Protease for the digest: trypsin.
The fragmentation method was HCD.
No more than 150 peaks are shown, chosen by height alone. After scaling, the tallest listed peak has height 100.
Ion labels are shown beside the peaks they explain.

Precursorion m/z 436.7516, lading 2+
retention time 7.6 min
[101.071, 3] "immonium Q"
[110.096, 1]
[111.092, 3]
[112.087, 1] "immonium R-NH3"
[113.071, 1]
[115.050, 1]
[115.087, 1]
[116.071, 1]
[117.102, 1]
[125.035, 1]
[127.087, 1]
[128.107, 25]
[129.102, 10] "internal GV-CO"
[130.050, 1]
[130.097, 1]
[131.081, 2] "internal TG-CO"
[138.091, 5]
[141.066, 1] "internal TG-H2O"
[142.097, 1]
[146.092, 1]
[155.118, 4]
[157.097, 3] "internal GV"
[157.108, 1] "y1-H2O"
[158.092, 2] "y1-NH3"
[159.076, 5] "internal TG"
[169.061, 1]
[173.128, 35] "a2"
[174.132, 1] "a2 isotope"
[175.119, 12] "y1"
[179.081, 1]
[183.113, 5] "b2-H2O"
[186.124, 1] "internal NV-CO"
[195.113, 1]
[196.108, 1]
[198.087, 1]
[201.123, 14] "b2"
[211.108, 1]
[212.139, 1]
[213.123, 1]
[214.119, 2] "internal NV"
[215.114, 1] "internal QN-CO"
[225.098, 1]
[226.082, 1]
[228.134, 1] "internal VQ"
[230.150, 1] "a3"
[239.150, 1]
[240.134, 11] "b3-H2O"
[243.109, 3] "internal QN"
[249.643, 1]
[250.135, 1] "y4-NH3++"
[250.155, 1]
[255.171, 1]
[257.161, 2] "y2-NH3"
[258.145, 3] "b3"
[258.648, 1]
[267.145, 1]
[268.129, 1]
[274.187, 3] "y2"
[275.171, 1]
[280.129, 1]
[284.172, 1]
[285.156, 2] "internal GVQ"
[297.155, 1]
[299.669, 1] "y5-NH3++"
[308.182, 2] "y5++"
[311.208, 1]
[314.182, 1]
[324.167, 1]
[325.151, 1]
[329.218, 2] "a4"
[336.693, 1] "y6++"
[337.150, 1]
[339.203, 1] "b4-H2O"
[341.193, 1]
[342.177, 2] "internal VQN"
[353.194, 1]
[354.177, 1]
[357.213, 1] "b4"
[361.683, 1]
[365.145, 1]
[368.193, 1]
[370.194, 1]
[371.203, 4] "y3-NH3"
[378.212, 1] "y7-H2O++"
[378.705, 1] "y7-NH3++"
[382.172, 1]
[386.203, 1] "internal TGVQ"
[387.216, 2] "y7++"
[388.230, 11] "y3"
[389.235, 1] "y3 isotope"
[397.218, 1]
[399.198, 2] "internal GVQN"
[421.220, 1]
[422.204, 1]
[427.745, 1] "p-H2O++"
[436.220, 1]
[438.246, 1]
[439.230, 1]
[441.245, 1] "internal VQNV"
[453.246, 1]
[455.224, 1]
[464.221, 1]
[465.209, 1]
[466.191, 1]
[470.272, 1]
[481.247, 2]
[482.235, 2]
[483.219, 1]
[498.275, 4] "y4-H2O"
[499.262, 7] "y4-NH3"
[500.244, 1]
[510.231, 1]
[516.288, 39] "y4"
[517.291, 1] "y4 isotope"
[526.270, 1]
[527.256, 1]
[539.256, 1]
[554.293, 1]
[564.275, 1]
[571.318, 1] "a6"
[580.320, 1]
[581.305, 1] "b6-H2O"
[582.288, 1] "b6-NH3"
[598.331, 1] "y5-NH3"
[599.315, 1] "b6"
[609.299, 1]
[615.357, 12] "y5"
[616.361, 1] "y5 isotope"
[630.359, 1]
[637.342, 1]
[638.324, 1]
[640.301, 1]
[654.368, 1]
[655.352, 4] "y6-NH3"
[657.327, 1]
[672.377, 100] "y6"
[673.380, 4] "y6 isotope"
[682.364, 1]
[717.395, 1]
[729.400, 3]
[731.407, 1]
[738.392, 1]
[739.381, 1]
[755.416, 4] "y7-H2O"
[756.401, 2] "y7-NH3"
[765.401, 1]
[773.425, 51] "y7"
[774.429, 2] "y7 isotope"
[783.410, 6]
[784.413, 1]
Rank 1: VTGVQNVR, near certain
PTMs: none
Theoretical neutral mass: 871.4876 Da
Error: +1.2 ppm
Backbone bonds with an ion: 7 of 7
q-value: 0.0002
Measured neutral mass: 871.489 Da
Termini: one end was not made by the enzyme